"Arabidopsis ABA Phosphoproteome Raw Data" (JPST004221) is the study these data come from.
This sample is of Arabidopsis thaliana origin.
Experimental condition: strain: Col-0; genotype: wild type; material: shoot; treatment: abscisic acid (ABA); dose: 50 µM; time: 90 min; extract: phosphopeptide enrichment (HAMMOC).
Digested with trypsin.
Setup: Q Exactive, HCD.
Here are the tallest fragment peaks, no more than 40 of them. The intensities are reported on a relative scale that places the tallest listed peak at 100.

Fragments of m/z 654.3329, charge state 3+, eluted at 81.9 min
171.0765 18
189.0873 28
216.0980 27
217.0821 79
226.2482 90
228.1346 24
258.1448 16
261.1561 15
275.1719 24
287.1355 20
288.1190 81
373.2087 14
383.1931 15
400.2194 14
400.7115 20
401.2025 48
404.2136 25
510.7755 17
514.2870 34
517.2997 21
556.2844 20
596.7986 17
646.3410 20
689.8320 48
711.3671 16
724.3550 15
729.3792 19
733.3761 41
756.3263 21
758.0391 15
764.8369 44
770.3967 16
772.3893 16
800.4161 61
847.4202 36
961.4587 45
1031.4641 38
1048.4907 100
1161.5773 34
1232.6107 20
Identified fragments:
* 275.1719 = y2
* 404.2136 = y3
* 517.2997 = y4
* 646.3410 = y5
* 733.3761 = y6
* 847.4202 = y7
* 961.4587 = y8
* 1048.4907 = y9
* 1161.5773 = y10
* 1232.6107 = y11
* 724.3550 = y13++
* 217.0821 = b2
* 288.1190 = b3
* 401.2025 = b4
* 514.2870 = b5
* 729.3792 = b7
* 800.4161 = b8
* 258.1448 = y2-NH3
* 1031.4641 = y9-NH3
* 772.3893 = y14-NH3++
* 383.1931 = b4-H2O
* 711.3671 = b7-H2O
* 189.0873 = a2
* 373.2087 = a4
* 216.0980 = int SQ
* 287.1355 = int SQA
* 400.2194 = int LSQA
Ranked matches:
  TDALLSQALSNNSELEQK [0.99]
Monoisotopic mass: 1959.9749 Da
Mass error: +1.0 ppm
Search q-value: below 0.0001
Order not fixed by the main ion series: T1-D2, S6-Q7, Q17-K18